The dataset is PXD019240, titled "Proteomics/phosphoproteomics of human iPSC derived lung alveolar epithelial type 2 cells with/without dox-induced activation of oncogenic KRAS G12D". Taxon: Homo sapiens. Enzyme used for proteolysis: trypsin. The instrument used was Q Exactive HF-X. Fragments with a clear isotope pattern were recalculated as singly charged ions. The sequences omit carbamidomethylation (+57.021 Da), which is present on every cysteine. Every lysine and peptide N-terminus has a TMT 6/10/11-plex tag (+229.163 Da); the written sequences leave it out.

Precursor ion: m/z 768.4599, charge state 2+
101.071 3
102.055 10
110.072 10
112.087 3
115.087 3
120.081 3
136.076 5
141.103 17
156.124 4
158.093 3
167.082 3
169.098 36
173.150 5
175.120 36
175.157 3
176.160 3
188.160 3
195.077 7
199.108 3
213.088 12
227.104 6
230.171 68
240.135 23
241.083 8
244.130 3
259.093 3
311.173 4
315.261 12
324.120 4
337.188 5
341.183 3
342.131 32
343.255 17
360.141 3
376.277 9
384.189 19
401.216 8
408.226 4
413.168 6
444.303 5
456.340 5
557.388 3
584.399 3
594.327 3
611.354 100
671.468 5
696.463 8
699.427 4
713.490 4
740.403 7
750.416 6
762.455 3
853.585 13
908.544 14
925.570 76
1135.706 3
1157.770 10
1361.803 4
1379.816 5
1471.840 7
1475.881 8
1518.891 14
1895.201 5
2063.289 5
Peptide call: ITLRPDPLPER
Reliability: very high, 99%
PTMs: only the fixed ones; Chemical formula: C66[13C]4H119N18[15N]O19; Monoisotopic mass: 1534.9034 Da; Matched intensity: 57%; Protein match: YLP motif-containing protein 1 (YLPM1, P49750); Species: Homo sapiens
Interpreted peaks: 175.120 -> y1 +R, 401.216 -> y3 +PE, 611.354 -> y5 +PL, 343.255 -> b1 +I, 444.303 -> b2 +T, 557.388 -> b3 +L, 713.490 -> b4 +R, 925.570 -> b6 +PD, 1135.706 -> b8 +PL, 1361.803 -> b10 +PE, 158.093 -> y1-17, 384.189 -> y3-17, 594.327 -> y5-17, 696.463 -> b4-17, 908.544 -> b6-17, 315.261 -> a1, 199.108 -> PE-28 internal, 213.088 -> PD internal, 227.104 -> PE internal, 102.055 -> imm E, 112.087 -> imm R-17, 230.171 -> cleaved tag